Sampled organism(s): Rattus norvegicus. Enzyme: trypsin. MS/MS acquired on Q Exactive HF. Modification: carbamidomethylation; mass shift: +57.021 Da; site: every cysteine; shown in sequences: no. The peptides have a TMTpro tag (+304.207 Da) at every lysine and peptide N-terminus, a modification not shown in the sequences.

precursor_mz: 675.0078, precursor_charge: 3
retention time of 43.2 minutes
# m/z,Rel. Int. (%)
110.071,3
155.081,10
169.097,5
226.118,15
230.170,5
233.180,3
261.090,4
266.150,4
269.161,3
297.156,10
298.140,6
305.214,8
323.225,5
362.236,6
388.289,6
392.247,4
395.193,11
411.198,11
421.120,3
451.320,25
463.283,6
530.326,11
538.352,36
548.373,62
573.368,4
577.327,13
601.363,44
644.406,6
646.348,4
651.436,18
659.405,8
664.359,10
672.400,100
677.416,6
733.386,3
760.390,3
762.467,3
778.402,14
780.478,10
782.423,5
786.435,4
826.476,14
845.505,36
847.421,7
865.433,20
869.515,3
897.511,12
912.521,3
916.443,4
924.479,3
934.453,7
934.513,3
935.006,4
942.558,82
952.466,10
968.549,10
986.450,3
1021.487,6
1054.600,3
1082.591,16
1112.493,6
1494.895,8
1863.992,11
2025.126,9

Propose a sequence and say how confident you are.
SANSNSSCMELSK (confident, 99%)

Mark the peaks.
305.214 -> whole tag, 392.247 -> b1, 421.120 -> int CME, 451.320 -> y1, 463.283 -> b2, 538.352 -> y2, 577.327 -> b3, 646.348 -> b4-H2O, 651.436 -> y3, 664.359 -> b4, 760.390 -> b5-H2O, 762.467 -> y4-H2O, 778.402 -> b5, 780.478 -> y4, 847.421 -> b6-H2O, 865.433 -> b6, 934.453 -> b7-H2O, 952.466 -> b7, 1112.493 -> b8

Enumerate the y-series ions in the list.
y1, y2, y3 and y4.

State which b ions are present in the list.
b1, b2, b3, b4, b5, b6, b7 and b8.

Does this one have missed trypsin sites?
No site was missed.